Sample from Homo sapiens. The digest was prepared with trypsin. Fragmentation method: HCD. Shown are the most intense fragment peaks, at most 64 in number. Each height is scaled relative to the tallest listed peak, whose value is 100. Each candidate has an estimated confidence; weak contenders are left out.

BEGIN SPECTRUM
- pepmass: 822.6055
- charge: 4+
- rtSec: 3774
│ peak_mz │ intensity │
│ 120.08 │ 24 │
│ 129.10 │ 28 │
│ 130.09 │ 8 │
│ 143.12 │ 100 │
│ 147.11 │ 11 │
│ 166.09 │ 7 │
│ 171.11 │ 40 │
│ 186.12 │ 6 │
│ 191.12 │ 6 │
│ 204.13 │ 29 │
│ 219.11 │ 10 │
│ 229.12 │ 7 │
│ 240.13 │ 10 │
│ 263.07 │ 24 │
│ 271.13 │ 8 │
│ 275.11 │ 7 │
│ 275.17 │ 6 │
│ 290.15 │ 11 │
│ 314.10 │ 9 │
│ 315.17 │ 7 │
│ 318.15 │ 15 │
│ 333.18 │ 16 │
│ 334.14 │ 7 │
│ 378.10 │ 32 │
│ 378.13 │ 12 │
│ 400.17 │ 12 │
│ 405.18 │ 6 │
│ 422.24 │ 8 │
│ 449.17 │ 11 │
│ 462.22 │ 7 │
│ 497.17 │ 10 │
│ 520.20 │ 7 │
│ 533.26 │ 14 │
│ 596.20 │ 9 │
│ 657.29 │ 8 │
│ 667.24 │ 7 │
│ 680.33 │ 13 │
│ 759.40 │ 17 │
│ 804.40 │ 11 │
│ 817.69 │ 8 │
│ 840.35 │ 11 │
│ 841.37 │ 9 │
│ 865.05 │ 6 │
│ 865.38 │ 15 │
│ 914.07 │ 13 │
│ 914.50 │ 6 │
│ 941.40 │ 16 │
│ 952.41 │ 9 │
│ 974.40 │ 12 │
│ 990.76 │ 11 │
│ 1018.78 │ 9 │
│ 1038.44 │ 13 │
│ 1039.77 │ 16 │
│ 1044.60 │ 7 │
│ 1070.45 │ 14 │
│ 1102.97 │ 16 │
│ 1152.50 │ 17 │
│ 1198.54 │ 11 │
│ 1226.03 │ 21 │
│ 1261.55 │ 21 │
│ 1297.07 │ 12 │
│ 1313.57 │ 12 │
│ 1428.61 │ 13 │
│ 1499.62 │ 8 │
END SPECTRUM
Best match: AVM(+15.99)DDFAAFVEKC(+57.02)C(+57.02)KADDKETC(+57.02)FAEEGK [0.99]
Modified residues: oxidation on M3, carbamidomethylation on C13, carbamidomethylation on C14 and carbamidomethylation on C22; Mass error: +0.1 ppm; Matched intensity: 84%; Bonds covered: 24 of 27; Protein match: Albumin (ALB, P02768); Protein positions: 570-597; Precursor neutral mass: 3286.393 Da; Residues the ladder does not order: A1-V2, C13-K15
Identified fragments: 120.08 = immonium F, 129.10 = y1-H2O, 130.09 = y1-NH3, 143.12 = a2, 147.11 = y1, 171.11 = b2, 186.12 = y2-H2O, 191.12 = int(FA-CO), 204.13 = y2, 219.11 = int(FA), 229.12 = int(VE), 263.07 = int(M(+15.99)D), 290.15 = a3, 315.17 = y3-H2O, 318.15 = b3, 333.18 = y3, 334.14 = int(DFA), 378.10 = int(M(+15.99)DD), 378.13 = int(DDF), 405.18 = int(DFAA), 449.17 = int(KC(+57.02)C(+57.02)), 462.22 = y4, 520.20 = int(C(+57.02)C(+57.02)KA), 533.26 = y5, 657.29 = y11++, 680.33 = y6, 817.69 = y20+++, 840.35 = y7, 841.37 = y21+++, 865.05 = y22+++, 865.38 = y22+++ M+1, 914.07 = y23+++, 941.40 = y8, 952.41 = y24+++, 974.40 = y16++, 990.76 = y25+++, 1038.44 = y17++, 1039.77 = y26+++, 1070.45 = y9, 1102.97 = y18++, 1152.50 = y19++, 1198.54 = y10, 1226.03 = y20++, 1261.55 = y21++, 1297.07 = y22++, 1313.57 = y11, 1428.61 = y12, 1499.62 = y13